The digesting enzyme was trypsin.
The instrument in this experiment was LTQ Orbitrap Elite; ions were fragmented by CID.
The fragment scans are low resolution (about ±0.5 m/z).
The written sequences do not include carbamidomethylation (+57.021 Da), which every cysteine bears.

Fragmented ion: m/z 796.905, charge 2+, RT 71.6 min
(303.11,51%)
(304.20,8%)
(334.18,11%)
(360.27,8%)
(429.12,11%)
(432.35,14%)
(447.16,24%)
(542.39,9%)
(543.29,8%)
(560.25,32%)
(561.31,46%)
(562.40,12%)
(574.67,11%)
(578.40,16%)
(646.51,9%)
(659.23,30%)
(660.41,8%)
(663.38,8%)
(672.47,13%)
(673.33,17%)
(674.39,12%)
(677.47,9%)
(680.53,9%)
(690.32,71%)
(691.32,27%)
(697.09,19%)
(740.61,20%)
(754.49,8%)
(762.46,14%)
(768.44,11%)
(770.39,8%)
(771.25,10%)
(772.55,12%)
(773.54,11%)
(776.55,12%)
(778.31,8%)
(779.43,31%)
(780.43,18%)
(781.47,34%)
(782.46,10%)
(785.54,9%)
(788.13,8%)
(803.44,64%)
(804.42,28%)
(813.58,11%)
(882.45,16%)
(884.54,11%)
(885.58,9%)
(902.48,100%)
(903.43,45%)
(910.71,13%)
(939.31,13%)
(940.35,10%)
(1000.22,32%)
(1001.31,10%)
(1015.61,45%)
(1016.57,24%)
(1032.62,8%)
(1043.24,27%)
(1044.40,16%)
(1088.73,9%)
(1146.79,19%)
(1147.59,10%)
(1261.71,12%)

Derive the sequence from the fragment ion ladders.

The precursor, m/z 796.905 with charge state 2+, has neutral mass 1591.795 Da.

y ladder as read from the C-terminus, with water plus a proton (19.018) as the base:
y2 303.11: +284.09 = maybe F + H, or H + M(+15.99), or K/Q + R; order not shown
y3 432.35: +129.24 = E
y4 561.31: +128.96 = E
y5 690.32: +129.01 = E
y6 803.44: +113.12 = L/I
y7 902.48: +99.04 = V
y8 1015.61: +113.13 = L/I
y10 1261.71: +246.10 = maybe D + M, or F + V, or M(+15.99) + V; order not shown
From the end of the y ladder to the whole peptide (MH+): 331.09 = a gap (residues unknown)

The b ladder begins at 1.007 (a proton) and is read from the N-terminus:
b? 447.16: +446.15 = a gap (residues unknown)
b? 1032.62: +585.46 = a gap (residues unknown)

Across the two ladders, b 447.16 to the complement of y 1261.71: 115.06 = D
Across the two ladders, b 447.16 to the complement of y 1015.61: 131.04 = M

The steps fix {331.09}DMLVLEEE{284.09}, where a mass stands for residues that they leave open. L is written for L/I.

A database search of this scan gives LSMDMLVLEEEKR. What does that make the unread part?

331.09: LSM, 331.157 by calculation
284.09: KR, 284.196 by calculation
Whole peptide: calculated 1591.795 Da, measured 1591.795.

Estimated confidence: secure, 99%
Peak annotations: 303.11: y2, 432.35: y3, 561.31: y4, 690.32: y5, 803.44: y6, 902.48: y7, 1015.61: y8, 1261.71: y10, 697.09: y11++, 740.61: y12++, 447.16: b4, 1032.62: b9, 884.54: y7-H2O, 429.12: b4-H2O, 560.25: b5-H2O, 673.33: b6-H2O or y5-NH3, 788.13: precursor-H2O++, 562.40: y4 M+1, 804.42: y6 M+1, 1016.57: y8 M+1